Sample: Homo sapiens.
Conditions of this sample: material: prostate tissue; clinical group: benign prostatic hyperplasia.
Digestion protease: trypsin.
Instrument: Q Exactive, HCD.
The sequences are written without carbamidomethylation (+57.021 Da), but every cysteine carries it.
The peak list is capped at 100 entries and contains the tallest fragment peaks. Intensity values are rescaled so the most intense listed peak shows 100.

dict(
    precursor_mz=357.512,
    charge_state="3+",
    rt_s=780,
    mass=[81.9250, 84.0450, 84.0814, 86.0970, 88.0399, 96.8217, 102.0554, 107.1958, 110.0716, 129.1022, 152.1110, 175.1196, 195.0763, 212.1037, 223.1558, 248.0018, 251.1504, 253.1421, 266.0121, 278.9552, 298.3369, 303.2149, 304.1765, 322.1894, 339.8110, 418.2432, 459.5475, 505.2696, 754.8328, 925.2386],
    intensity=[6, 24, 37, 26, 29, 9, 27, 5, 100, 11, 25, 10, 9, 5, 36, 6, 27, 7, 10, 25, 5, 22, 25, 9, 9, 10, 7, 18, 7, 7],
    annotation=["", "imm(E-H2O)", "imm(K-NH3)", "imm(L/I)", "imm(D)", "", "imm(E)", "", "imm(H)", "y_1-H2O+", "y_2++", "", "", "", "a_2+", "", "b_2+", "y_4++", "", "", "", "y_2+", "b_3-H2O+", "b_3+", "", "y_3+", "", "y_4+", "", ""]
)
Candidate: HIAEDSDRK (0.99)
Matched intensity: 78%
Cleavages seen: 5 of 8
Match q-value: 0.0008
Protein: Tropomyosin beta chain (TPM2, P07951)
Measured neutral mass: 1069.514 Da
Stretches of unproven order: H1-I2, E4-D5, R8-K9